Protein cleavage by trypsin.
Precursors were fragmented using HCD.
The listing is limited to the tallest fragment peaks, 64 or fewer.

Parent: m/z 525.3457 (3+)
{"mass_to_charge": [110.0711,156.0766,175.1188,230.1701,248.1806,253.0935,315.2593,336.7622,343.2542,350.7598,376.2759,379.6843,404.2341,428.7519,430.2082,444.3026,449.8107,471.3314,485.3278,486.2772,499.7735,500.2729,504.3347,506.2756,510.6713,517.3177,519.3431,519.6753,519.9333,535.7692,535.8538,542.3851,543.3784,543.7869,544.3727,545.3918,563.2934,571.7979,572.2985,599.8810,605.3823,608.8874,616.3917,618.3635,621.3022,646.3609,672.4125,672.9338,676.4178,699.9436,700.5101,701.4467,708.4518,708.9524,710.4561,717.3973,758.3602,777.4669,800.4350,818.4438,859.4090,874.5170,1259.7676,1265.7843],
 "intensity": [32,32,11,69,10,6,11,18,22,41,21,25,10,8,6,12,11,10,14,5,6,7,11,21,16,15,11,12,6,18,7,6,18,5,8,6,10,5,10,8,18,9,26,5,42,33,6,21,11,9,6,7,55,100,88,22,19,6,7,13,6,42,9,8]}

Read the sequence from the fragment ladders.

Precursor record: m/z 525.3457 | charge 3+ | neutral mass 1573.015 Da.

Here is the y series, read from the C-terminus and starting from water plus a proton (19.018):
y1 376.2759: +357.2581 = K(+229.16)
y2 504.3347: +128.0588 = Q
y3 605.3823: +101.0476 = T
y4 676.4178: +71.0355 = A
y5 777.4669: +101.0491 = T
y6 874.5170: +97.0501 = P
What is left from the last y ion to MH+: 699.51 = perhaps K(+229.16) + L/I, after taking off the terminal +229.16 (order unknown)

b fragments, read from the N-terminus, starting with one proton (1.007):
b1 343.2542: +342.2469 = L/I with the terminal +229.16
b2 700.5101: +357.2559 = K(+229.16)

The matching peptide is (+229.16)-LK(+229.16)PTATQK(+229.16); 1573.017 Da is its calculated mass. Caveat: nothing in these steps tells L from I.

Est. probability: 99%
Peaks accounted for: 230.1701 -> cleaved tag | 874.5170 -> y6 | 350.7598 -> b2²⁺ | 616.3917 -> y7²⁺ | 343.2542 -> b1 | 376.2759 -> y1 | 605.3823 -> y3 | 485.3278 -> b5²⁺ | 519.6753 -> parent-NH3³⁺ | 504.3347 -> y2 | 519.3431 -> parent-H2O³⁺ | 315.2593 -> a1 | 449.8107 -> b4²⁺ | 676.4178 -> y4 | 599.8810 -> b7²⁺ | 535.8538 -> b6²⁺ | 700.5101 -> b2 | 777.4669 -> y5